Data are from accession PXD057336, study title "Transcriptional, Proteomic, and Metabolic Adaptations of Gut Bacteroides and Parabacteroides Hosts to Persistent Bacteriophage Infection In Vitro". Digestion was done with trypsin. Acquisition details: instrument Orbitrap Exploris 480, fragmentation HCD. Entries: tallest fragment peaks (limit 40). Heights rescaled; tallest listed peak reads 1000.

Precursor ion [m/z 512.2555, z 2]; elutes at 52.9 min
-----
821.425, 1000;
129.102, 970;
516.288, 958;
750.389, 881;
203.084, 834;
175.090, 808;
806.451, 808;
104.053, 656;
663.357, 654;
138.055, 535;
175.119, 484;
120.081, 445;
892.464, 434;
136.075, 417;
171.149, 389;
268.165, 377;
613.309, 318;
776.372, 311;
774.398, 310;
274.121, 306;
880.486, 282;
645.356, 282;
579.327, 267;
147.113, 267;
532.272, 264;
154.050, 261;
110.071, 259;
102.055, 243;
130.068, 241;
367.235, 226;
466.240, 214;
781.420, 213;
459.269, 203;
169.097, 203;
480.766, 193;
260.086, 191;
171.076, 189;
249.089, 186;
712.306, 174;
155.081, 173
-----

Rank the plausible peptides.
MAASFGGGIGR 99%

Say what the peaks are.
y1+ 175.119
y5+ 459.269
y6+ 516.288
y7+ 663.357
y8+ 750.389
y9+ 821.425
y10+ 892.464
b2+ 203.084
b3+ 274.121
a2+ 175.090
imm(M) 104.053
imm(F) 120.081

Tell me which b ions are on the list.
b2 and b3.

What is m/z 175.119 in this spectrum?
The ion y1+ accounts for m/z 175.119: the last residue (R), charge 1+.